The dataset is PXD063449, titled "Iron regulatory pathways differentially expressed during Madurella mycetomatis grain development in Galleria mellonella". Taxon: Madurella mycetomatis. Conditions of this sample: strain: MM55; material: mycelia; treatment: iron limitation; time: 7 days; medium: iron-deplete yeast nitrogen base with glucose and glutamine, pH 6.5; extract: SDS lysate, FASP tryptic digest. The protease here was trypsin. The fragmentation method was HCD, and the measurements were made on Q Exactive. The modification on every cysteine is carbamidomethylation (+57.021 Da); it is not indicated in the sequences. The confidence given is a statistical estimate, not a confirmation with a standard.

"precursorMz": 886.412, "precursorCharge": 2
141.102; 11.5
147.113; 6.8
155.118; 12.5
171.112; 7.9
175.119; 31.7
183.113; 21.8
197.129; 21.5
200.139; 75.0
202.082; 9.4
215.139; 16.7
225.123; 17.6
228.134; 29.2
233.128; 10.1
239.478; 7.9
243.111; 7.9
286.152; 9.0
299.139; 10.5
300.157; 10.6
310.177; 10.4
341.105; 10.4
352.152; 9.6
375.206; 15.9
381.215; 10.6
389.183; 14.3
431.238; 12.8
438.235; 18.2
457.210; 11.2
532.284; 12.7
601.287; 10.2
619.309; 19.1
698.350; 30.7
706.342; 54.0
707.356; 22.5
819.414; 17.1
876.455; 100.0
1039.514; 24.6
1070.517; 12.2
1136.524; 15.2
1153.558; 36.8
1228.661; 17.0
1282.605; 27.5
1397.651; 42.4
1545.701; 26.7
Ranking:
- NLFDENYGLSSTQQR	99%
Modifications: none; Bonds covered: 11 of 14; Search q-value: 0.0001; Source protein: NAD-specific glutamate dehydrogenase (MMYC01_210667, A0A175VPX0); Taxon: Madurella mycetomatis; Neutral mass: 1770.809 Da
Fragment matches:
* 171.112 = internal-GL
* 175.119 = y1
* 200.139 = a2
* 228.134 = b2
* 286.152 = y2-17
* 375.206 = b3
* 431.238 = y3
* 532.284 = y4
* 619.309 = y5
* 706.342 = y6
* 876.455 = y8
* 1039.514 = y9
* 1136.524 = y10-17
* 1153.558 = y10
* 1282.605 = y11